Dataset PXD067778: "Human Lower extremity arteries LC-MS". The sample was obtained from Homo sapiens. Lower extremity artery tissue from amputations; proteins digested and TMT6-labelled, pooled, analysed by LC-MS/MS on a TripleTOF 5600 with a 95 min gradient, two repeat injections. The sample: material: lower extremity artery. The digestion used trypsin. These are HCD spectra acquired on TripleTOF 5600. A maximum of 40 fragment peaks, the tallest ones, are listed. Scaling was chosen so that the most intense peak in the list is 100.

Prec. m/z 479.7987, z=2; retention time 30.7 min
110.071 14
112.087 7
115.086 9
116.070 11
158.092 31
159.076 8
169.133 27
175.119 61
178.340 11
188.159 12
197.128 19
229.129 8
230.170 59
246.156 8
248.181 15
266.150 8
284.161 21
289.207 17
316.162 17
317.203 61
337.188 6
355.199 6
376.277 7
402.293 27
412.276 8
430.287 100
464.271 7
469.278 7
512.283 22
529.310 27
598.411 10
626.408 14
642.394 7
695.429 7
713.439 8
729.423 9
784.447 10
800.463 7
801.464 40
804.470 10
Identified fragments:
y1	175.119
y2	246.156
y5	529.310
y6	642.394
b1	317.203
b2	430.287
b4	626.408
b5	713.439
y1-NH3	158.092
y2-NH3	229.129
y3-NH3	316.162
y5-NH3	512.283
b2-H2O	412.276
b5-H2O	695.429
a1	289.207
a2	402.293
a4	598.411
SA internal	159.076
PV-CO internal	169.133
PV internal	197.128
PVS-H2O internal	266.150
PVS internal	284.161
PVSA internal	355.199
immonium R-NH3	112.087
cleaved tag	230.170
Candidate: [TMT6plex]-SIPVSAR
P(correct): 0.98
Molecular formula: C39[13C]4H76N11[15N]O12; Precursor mass error: +1.9 ppm; Explained intensity: 77%; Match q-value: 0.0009; Protein match: Tenascin (TNC, P24821); Protein positions: 701-707; Taxon: Homo sapiens; Measured neutral mass: 957.583 Da